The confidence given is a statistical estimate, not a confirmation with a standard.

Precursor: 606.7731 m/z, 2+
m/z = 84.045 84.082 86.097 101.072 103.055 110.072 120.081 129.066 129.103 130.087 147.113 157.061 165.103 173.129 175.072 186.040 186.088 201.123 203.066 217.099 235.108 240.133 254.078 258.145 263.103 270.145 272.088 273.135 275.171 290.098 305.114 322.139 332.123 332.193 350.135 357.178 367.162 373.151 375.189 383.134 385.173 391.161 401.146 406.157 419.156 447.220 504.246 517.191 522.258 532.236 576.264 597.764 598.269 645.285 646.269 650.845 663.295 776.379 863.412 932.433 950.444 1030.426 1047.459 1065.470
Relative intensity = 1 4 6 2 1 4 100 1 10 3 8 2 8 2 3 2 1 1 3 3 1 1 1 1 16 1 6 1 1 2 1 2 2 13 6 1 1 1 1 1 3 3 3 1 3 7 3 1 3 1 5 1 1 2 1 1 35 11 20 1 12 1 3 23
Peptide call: FN[+0.9840]SSISEDGQK
Est. probability: 0.99
Mods: deamidation on N2 | Chemical formula: C50H77N13O22 | Monoisotopic mass: 1211.5306 Da | Matched intensity: 86% | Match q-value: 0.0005 | Source protein: Acetyltransferase component of pyruvate dehydrogenase complex (aceF, A0A6L9JLF1) | Position in protein: 379-389 | Taxon: Photorhabdus laumondii | Neutral mass: 1211.532 Da | Stretches of unproven order: none
Peak identities: 147.113 -> y1 +K | 275.171 -> y2 +Q | 332.193 -> y3 +G | 447.220 -> y4 +D | 576.264 -> y5 +E | 663.295 -> y6 +S | 776.379 -> y7 +I | 863.412 -> y8 +S | 950.444 -> y9 +S | 1065.470 -> y10 +N[+0.9840] | 263.103 -> b2 +FN[+0.9840] | 350.135 -> b3 +S | 129.103 -> y1-H2O | 130.087 -> y1-NH3 | 258.145 -> y2-NH3 | 645.285 -> y6-H2O | 646.269 -> y6-NH3 | 932.433 -> y9-H2O | 1047.459 -> y10-H2O | 332.123 -> b3-H2O | 419.156 -> b4-H2O | 532.236 -> b5-H2O | 235.108 -> a2 | 322.139 -> a3 | 597.764 -> precursor-H2O^2 | 157.061 -> SS-H2O internal | 173.129 -> SI-CO internal | 175.072 -> SS internal | 186.088 -> GQ internal | 201.123 -> SI internal | 203.066 -> N[+0.9840]S internal | 272.088 -> N[+0.9840]SS-H2O internal | 290.098 -> N[+0.9840]SS internal | 375.189 -> SSIS internal | 84.045 -> Imm-E-H2O | 84.082 -> Imm-K-NH3 | 86.097 -> Imm-L/I | 101.072 -> Imm-Q | 120.081 -> Imm-F | 598.269 -> precursor-H2O^2 M+1

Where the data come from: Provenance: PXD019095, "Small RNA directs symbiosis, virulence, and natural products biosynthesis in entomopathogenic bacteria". Sample source (organism): Photorhabdus laumondii. The proteins underwent trypsin digestion. The instrument used was Q Exactive.